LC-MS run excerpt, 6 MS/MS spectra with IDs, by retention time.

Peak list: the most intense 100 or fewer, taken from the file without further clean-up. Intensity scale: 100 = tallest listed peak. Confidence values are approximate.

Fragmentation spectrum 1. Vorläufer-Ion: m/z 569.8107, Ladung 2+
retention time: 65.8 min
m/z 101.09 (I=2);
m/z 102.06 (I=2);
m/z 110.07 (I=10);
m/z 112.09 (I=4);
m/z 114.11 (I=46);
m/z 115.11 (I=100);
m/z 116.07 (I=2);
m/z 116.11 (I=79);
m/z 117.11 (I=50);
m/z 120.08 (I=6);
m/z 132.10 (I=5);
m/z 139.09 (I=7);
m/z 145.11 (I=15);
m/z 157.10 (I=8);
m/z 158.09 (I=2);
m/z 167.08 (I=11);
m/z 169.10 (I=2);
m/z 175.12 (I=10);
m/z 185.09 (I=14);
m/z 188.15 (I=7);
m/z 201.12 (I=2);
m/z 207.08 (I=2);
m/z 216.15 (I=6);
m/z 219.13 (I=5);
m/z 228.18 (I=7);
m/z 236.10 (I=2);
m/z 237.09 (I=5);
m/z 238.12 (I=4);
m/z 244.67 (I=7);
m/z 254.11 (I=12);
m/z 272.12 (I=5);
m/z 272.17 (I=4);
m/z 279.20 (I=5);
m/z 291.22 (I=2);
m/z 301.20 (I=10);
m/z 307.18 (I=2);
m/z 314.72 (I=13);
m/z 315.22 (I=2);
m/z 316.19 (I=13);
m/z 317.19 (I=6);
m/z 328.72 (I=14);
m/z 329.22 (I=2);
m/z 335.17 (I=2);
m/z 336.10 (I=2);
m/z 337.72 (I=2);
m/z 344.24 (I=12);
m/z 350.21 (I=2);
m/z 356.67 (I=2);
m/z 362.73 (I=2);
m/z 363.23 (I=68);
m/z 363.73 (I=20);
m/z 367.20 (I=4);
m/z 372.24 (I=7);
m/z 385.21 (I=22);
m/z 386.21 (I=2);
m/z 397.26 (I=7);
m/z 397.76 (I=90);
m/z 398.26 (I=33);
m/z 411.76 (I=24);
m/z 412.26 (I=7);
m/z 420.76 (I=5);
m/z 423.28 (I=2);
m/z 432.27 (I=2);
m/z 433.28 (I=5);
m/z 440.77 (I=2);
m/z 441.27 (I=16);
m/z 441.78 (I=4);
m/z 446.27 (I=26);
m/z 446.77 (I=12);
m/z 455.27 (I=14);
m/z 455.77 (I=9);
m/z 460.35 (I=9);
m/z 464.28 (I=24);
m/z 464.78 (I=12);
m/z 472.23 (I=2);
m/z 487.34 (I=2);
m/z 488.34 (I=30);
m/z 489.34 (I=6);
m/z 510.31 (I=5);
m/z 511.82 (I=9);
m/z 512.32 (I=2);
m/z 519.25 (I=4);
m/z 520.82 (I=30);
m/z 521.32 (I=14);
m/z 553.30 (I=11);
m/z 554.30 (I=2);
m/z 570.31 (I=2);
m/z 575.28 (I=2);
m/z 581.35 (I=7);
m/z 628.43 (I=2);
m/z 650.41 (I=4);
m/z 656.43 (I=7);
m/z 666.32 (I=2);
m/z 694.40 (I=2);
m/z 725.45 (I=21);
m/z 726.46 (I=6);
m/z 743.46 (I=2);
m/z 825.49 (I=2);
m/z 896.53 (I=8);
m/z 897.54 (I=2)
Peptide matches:
- [iTRAQ4plex]-AK[iTRAQ4plex]PAS[Phospho]PSL [confident, 98%]
Bonds covered: 6 of 7
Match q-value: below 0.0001
Organism: Mus musculus
Residues whose order the peaks leave open: P3-A4
Ions assigned: 132.10 [y1]; 219.13 [y2]; 316.19 [y3]; 216.15 [b1]; 488.34 [b2]; 656.43 [b4]; 328.72 [b4²⁺]; 201.12 [y2-H2O]; 385.21 [y4-H3PO4]; 553.30 [y6-H3PO4]; 825.49 [y7-H3PO4]; 725.45 [b5-H3PO4]; 363.23 [b5-H3PO4²⁺]; 411.76 [b6-H3PO4²⁺]; 455.27 [b7-H3PO4²⁺]; 188.15 [a1]; 460.35 [a2]; 628.43 [a4]; 520.82 [precursor-H3PO4²⁺]; 336.10 [int. PAS[Phospho]]; 145.11 [tag ion]; 114.11 [reporter]; 115.11 [reporter]; 116.11 [reporter]; 117.11 [reporter]; 317.19 [y3 13C]; 329.22 [b4²⁺ 13C]; 363.73 [b5-H3PO4²⁺ 13C]; 386.21 [y4-H3PO4 13C]; 412.26 [b6-H3PO4²⁺ 13C]; 455.77 [b7-H3PO4²⁺ 13C]; 489.34 [b2 13C]; 521.32 [precursor-H3PO4²⁺ 13C]; 554.30 [y6-H3PO4 13C]; 726.46 [b5-H3PO4 13C]

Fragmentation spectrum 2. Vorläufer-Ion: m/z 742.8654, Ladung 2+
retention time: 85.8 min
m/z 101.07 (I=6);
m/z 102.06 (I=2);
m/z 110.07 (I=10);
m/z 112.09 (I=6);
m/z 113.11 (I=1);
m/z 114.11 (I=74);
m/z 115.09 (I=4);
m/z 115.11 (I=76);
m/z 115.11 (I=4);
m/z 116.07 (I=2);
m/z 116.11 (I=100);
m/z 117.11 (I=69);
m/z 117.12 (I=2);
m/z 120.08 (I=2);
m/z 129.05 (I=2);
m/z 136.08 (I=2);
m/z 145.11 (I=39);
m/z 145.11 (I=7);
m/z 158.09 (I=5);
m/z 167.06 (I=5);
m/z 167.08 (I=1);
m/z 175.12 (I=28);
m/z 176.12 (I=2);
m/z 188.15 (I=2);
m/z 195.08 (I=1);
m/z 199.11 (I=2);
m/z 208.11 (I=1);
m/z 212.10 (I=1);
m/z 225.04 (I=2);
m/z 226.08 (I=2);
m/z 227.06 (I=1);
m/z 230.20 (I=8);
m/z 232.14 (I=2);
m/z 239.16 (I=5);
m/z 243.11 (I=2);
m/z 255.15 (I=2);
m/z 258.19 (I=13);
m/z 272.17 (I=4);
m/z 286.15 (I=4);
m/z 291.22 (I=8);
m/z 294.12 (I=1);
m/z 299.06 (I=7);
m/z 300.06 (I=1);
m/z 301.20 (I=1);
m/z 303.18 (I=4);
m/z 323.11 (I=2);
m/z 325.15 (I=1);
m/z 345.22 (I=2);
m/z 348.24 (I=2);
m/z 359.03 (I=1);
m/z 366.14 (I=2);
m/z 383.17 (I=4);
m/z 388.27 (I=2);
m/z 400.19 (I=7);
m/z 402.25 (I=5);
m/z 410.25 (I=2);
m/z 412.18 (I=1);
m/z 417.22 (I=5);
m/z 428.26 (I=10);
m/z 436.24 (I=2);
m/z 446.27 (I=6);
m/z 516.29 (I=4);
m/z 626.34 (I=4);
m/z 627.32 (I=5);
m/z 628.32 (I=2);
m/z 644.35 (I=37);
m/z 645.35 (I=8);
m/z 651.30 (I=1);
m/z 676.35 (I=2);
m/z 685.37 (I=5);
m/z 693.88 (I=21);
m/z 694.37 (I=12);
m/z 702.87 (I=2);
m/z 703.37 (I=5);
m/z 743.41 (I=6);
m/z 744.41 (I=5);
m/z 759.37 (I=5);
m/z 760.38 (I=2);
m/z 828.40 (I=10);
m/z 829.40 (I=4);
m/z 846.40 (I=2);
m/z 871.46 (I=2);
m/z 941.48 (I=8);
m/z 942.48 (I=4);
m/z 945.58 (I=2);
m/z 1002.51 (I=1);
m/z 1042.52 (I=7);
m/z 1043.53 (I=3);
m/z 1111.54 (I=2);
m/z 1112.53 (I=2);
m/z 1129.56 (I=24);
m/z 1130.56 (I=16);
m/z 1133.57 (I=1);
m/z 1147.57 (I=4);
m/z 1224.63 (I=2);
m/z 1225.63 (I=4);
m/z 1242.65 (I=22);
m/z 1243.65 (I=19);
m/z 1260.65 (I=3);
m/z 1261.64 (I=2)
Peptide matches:
- [iTRAQ4plex]-LSTLS[Phospho]DQVNQR [confident, 99%]
Bonds covered: 9 of 10
Organism: Mus musculus
Residues whose order the peaks leave open: L4-S5
Ions assigned: 175.12 [y1]; 303.18 [y2]; 417.22 [y3]; 516.29 [y4]; 644.35 [y5]; 759.37 [y6]; 258.19 [b1]; 345.22 [b2]; 446.27 [b3]; 158.09 [y1-NH3]; 286.15 [y2-NH3]; 400.19 [y3-NH3]; 627.32 [y5-NH3]; 828.40 [y7-H3PO4]; 941.48 [y8-H3PO4]; 1042.52 [y9-H3PO4]; 1129.56 [y10-H3PO4]; 428.26 [b3-H2O]; 871.46 [b7-H3PO4]; 230.20 [a1]; 693.88 [precursor-H3PO4²⁺]; 243.11 [int. NQ]; 101.07 [Q immonium]; 112.09 [R-NH3 immonium]; 145.11 [tag ion]; 114.11 [reporter]; 115.11 [reporter]; 115.11 [reporter]; 116.11 [reporter]; 117.11 [reporter]; 117.12 [reporter]; 176.12 [y1 13C]; 628.32 [y5-NH3 13C]; 645.35 [y5 13C]; 694.37 [precursor-H3PO4²⁺ 13C]; 760.38 [y6 13C]; 829.40 [y7-H3PO4 13C]; 942.48 [y8-H3PO4 13C]; 1043.53 [y9-H3PO4 13C]; 1130.56 [y10-H3PO4 13C]

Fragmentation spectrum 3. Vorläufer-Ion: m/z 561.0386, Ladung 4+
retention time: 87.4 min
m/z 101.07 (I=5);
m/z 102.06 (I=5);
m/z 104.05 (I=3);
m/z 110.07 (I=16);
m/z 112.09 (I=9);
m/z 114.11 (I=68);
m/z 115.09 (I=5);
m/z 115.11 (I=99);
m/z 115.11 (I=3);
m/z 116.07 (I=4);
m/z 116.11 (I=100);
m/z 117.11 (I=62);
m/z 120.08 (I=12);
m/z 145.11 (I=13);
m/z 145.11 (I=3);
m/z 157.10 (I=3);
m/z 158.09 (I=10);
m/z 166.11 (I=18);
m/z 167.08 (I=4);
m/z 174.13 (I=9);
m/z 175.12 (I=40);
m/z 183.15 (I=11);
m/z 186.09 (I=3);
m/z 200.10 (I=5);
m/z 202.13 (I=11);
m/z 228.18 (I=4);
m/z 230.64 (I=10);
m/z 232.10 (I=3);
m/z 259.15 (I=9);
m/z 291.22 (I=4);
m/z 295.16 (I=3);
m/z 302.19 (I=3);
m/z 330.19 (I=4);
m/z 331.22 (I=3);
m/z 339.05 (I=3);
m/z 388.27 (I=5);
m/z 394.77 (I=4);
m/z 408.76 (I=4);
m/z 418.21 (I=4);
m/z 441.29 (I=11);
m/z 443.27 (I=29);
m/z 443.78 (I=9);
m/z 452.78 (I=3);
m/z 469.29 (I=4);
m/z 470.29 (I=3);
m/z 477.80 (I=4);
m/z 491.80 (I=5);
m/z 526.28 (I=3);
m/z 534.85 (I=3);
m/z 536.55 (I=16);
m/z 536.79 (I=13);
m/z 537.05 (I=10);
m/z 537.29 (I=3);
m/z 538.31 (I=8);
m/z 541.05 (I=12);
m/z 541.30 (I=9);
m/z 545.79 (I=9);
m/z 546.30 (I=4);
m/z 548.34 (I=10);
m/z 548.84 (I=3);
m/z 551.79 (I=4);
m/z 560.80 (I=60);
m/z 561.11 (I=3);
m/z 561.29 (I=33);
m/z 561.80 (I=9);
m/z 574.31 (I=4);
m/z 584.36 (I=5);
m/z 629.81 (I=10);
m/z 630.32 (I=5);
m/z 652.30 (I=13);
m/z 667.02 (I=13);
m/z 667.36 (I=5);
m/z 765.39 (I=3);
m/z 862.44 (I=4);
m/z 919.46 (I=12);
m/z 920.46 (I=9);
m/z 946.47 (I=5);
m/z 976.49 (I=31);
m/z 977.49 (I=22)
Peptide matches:
- [iTRAQ4plex]-GQLTK[iTRAQ4plex]S[Phospho]PLAQMEEERR [fairly confident, 95%]
Bonds covered: 9 of 15
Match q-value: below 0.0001
Organism: Mus musculus
Residues whose order the peaks leave open: T4-K5, P7-E12
Ions assigned: 175.12 [y1]; 331.22 [y2]; 166.11 [y2²⁺]; 230.64 [y3²⁺]; 295.16 [y4²⁺]; 629.81 [y10²⁺]; 202.13 [b1]; 330.19 [b2]; 443.27 [b3]; 408.76 [b5²⁺]; 158.09 [y1-NH3]; 491.80 [b7-H3PO4²⁺]; 548.34 [b8-H3PO4²⁺]; 174.13 [a1]; 302.19 [a2]; 536.55 [precursor-H3PO4⁴⁺]; 101.07 [Q immonium]; 102.06 [E immonium]; 104.05 [M immonium]; 112.09 [R-NH3 immonium]; 145.11 [tag ion]; 114.11 [reporter]; 115.11 [reporter]; 115.11 [reporter]; 116.11 [reporter]; 117.11 [reporter]; 536.79 [precursor-H3PO4⁴⁺ 13C]; 537.05 [precursor-H3PO4⁴⁺ 13C2]; 537.29 [precursor-H3PO4⁴⁺ 13C3]; 548.84 [b8-H3PO4²⁺ 13C]; 630.32 [y10²⁺ 13C]

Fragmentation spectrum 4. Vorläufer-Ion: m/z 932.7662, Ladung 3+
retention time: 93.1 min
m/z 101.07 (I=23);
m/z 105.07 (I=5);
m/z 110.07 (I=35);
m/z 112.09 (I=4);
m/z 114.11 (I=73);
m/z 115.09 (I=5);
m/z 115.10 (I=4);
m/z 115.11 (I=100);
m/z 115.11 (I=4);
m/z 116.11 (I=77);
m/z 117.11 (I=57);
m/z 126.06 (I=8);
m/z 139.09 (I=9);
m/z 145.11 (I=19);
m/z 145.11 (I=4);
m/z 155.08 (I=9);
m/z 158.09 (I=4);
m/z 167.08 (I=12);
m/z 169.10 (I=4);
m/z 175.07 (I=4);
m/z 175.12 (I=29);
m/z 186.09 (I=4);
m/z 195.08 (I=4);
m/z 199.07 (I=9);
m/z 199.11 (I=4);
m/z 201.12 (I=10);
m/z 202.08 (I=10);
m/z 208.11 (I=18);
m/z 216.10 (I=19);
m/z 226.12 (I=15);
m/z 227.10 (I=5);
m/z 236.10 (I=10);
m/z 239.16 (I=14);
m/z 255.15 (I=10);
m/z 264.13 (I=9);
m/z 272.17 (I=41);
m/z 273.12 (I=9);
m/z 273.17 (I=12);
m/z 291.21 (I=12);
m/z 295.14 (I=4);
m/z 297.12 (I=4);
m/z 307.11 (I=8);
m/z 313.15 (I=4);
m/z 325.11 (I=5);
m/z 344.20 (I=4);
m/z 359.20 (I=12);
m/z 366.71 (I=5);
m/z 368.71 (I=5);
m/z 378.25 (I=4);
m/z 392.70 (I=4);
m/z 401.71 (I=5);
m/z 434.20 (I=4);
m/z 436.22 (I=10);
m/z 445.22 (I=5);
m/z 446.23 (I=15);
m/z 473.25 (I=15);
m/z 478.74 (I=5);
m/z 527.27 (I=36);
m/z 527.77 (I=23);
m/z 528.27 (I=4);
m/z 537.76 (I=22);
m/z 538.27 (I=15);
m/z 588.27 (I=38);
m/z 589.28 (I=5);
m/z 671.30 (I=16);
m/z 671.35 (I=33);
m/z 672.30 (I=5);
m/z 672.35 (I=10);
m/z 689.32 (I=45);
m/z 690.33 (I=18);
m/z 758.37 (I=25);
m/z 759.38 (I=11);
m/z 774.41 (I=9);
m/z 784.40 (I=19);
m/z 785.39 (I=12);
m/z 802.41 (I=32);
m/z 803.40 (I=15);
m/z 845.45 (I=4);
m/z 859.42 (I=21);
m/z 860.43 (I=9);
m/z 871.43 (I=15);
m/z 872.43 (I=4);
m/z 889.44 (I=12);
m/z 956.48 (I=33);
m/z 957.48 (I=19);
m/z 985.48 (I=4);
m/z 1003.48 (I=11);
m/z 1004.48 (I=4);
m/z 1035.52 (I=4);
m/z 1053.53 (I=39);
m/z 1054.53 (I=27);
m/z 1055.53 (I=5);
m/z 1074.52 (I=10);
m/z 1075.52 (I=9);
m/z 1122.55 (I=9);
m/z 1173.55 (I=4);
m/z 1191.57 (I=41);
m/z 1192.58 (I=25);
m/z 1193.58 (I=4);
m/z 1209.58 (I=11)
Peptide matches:
- [iTRAQ4plex]-QAEDTISNASSQLSS[Phospho]PPTSPQSSPR [fairly confident, 95%]
Bonds covered: 18 of 24
Organism: Mus musculus
Residues whose order the peaks leave open: S10-S15, P20-Q21
Ions assigned: 175.12 [y1]; 272.17 [y2]; 359.20 [y3]; 446.23 [y4]; 671.35 [y6]; 758.37 [y7]; 859.42 [y8]; 956.48 [y9]; 478.74 [y9²⁺]; 1053.53 [y10]; 527.27 [y10²⁺]; 273.17 [b1]; 344.20 [b2]; 473.25 [b3]; 588.27 [b4]; 689.32 [b5]; 802.41 [b6]; 889.44 [b7]; 1003.48 [b8]; 1074.52 [b9]; 158.09 [y1-NH3]; 255.15 [y2-NH3]; 1035.52 [y10-H2O]; 1122.55 [y11-H3PO4]; 1209.58 [y12-H3PO4]; 784.40 [b6-H2O]; 785.39 [b6-NH3]; 871.43 [b7-H2O]; 985.48 [b8-H2O]; 774.41 [a6]; 175.07 [int. SS]; 186.09 [int. NA]; 199.11 [int. PT]; 201.12 [int. IS]; 202.08 [int. SN]; 216.10 [int. SQ]; 226.12 [int. PQ]; 273.12 [int. SNA]; 295.14 [int. SPQ-H2O]; 313.15 [int. SPQ]; 101.07 [Q immonium]; 112.09 [R-NH3 immonium]; 145.11 [tag ion]; 114.11 [reporter]; 115.10 [reporter]; 115.11 [reporter]; 115.11 [reporter]; 116.11 [reporter]; 117.11 [reporter]; 527.77 [y10²⁺ 13C]; 528.27 [y10²⁺ 13C2]; 589.28 [b4 13C]; 672.35 [y6 13C]; 690.33 [b5 13C]; 759.38 [y7 13C]; 803.40 [b6 13C]; 860.43 [y8 13C]; 872.43 [b7-H2O 13C]; 957.48 [y9 13C]; 1004.48 [b8 13C]; 1054.53 [y10 13C]; 1055.53 [y10 13C2]; 1075.52 [b9 13C]

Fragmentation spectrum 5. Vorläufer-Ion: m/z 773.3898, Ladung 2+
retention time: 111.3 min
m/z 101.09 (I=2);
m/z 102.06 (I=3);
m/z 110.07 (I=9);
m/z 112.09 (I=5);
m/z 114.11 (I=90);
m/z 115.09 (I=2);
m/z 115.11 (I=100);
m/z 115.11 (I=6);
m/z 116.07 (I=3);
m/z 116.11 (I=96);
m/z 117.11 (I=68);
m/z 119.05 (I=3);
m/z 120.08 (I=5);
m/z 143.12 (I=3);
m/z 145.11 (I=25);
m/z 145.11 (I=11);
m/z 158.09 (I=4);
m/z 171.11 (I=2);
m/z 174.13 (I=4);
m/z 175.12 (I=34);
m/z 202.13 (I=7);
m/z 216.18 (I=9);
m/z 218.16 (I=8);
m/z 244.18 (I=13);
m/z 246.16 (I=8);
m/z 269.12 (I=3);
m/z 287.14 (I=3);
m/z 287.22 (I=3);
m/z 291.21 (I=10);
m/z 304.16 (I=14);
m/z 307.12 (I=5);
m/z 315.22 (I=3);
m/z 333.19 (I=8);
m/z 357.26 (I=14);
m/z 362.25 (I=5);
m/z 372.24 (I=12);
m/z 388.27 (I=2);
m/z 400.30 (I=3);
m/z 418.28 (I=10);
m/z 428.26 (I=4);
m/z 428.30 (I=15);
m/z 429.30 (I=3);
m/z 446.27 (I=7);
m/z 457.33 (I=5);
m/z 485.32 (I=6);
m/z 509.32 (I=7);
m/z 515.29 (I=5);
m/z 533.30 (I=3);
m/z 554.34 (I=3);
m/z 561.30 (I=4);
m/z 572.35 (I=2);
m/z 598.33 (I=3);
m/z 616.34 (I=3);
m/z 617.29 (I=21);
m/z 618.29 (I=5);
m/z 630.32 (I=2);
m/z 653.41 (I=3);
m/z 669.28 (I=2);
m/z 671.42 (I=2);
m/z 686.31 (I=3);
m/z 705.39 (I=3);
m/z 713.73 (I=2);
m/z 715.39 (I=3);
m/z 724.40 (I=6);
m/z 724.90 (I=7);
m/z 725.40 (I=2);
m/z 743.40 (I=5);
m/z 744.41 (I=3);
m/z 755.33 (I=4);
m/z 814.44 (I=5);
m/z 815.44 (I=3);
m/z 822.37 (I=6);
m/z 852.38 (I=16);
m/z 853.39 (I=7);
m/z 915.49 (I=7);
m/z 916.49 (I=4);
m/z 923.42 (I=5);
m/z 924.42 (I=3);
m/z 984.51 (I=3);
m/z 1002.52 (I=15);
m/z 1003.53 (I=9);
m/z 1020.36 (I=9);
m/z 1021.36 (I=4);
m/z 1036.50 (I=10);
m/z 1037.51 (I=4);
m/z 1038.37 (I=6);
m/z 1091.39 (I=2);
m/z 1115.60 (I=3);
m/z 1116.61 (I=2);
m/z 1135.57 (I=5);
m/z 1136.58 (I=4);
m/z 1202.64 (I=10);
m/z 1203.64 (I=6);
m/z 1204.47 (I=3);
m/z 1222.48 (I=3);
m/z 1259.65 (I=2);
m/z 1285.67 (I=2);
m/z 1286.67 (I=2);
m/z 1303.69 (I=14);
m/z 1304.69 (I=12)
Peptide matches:
- [iTRAQ4plex]-TSLSTALS[Phospho]SGLER [confident, 98%]
Bonds covered: 8 of 12
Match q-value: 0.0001
Organism: Mus musculus
Residues whose order the peaks leave open: T5-A6, L7-S8, S9-L11
Ions assigned: 175.12 [y1]; 304.16 [y2]; 561.30 [y5]; 246.16 [b1]; 333.19 [b2]; 446.27 [b3]; 533.30 [b4]; 705.39 [b6]; 158.09 [y1-NH3]; 287.14 [y2-NH3]; 630.32 [y6-H3PO4]; 743.40 [y7-H3PO4]; 814.44 [y8-H3PO4]; 915.49 [y9-H3PO4]; 1002.52 [y10-H3PO4]; 1115.60 [y11-H3PO4]; 1202.64 [y12-H3PO4]; 428.26 [b3-H2O]; 515.29 [b4-H2O]; 616.34 [b5-H2O]; 218.16 [a1]; 418.28 [a3]; 724.40 [precursor-H3PO4²⁺]; 102.06 [E immonium]; 112.09 [R-NH3 immonium]; 145.11 [tag ion]; 114.11 [reporter]; 115.11 [reporter]; 115.11 [reporter]; 116.11 [reporter]; 117.11 [reporter]; 724.90 [precursor-H3PO4²⁺ 13C]; 725.40 [precursor-H3PO4²⁺ 13C2]; 744.41 [y7-H3PO4 13C]; 815.44 [y8-H3PO4 13C]; 916.49 [y9-H3PO4 13C]; 1003.53 [y10-H3PO4 13C]; 1116.61 [y11-H3PO4 13C]; 1203.64 [y12-H3PO4 13C]

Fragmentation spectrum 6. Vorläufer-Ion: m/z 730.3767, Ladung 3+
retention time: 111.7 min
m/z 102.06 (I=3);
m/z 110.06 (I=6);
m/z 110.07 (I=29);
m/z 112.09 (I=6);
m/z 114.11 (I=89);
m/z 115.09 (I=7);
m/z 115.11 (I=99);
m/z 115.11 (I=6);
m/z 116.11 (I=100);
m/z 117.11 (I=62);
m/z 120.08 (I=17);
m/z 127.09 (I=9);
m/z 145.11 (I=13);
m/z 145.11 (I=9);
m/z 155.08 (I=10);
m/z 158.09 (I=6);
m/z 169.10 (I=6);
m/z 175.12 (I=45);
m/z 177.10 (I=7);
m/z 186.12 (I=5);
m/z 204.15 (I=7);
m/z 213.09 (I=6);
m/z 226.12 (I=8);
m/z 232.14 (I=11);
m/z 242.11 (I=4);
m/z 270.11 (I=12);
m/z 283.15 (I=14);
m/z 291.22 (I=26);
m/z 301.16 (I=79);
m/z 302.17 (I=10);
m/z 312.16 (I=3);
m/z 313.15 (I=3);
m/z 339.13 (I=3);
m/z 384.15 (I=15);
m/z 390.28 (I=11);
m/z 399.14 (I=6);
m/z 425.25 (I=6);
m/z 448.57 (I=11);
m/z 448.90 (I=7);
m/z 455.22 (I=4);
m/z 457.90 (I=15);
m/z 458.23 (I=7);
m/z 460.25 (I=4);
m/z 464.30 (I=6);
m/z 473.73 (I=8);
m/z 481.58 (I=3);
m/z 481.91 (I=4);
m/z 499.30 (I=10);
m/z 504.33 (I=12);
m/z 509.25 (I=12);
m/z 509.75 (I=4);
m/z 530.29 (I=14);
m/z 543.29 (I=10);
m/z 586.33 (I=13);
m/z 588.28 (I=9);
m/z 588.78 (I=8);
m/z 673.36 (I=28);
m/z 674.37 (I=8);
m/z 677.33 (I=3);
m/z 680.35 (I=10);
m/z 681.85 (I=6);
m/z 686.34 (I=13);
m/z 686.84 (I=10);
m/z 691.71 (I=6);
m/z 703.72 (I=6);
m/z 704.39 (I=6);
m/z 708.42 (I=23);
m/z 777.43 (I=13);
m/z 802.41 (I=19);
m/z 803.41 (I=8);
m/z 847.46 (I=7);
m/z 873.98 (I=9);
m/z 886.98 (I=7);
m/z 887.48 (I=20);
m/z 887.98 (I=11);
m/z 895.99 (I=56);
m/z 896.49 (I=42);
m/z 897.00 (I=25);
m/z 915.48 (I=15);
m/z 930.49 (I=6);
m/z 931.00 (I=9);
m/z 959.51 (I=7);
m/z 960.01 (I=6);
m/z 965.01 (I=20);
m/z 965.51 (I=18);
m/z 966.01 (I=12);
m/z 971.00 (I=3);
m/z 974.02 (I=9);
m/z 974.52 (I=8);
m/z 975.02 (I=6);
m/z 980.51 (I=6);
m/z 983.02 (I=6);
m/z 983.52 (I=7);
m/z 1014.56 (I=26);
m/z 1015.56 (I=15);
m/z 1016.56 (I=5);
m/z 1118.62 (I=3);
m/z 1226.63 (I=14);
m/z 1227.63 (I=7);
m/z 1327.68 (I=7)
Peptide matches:
- [iTRAQ4plex]-SS[Phospho]PPLRTPDVLESSGPAVR [confident, 98%]
Bonds covered: 12 of 18
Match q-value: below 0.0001
Organism: Mus musculus
Residues whose order the peaks leave open: P4-R6, P8-D9, G15-V18
Ions assigned: 175.12 [y1]; 499.30 [y5]; 586.33 [y6]; 673.36 [y7]; 802.41 [y8]; 915.48 [y9]; 1014.56 [y10]; 1226.63 [y12]; 1327.68 [y13]; 847.46 [y16²⁺]; 895.99 [y17²⁺]; 232.14 [b1]; 399.14 [b2]; 588.28 [b9²⁺]; 158.09 [y1-NH3]; 425.25 [y4-NH3]; 886.98 [y17-H2O²⁺]; 887.48 [y17-NH3²⁺]; 930.49 [y18-H3PO4²⁺]; 301.16 [b2-H3PO4]; 473.73 [b7-NH3²⁺]; 204.15 [a1]; 127.09 [int. GP-CO]; 155.08 [int. GP]; 169.10 [int. PA]; 213.09 [int. PD]; 226.12 [int. GPA]; 242.11 [int. SGP]; 312.16 [int. PDV]; 313.15 [int. SGPA]; 464.30 [int. PPLR]; 102.06 [E immonium]; 112.09 [R-NH3 immonium]; 145.11 [tag ion]; 114.11 [reporter]; 115.11 [reporter]; 115.11 [reporter]; 116.11 [reporter]; 117.11 [reporter]; 302.17 [b2-H3PO4 13C]; 588.78 [b9²⁺ 13C]; 674.37 [y7 13C]; 803.41 [y8 13C]; 887.98 [y17-NH3²⁺ 13C]; 896.49 [y17²⁺ 13C]; 897.00 [y17²⁺ 13C2]; 931.00 [y18-H3PO4²⁺ 13C]; 1015.56 [y10 13C]; 1016.56 [y10 13C2]; 1227.63 [y12 13C]

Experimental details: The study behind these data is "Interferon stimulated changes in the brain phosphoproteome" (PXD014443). The sample was taken from Mus musculus. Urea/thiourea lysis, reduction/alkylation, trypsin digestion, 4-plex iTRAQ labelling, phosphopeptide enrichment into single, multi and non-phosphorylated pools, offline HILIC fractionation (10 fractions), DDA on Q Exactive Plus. Sample details: material: primary astrocytes; extract: singly phosphorylated peptides; fraction: 2. Protease used: trypsin.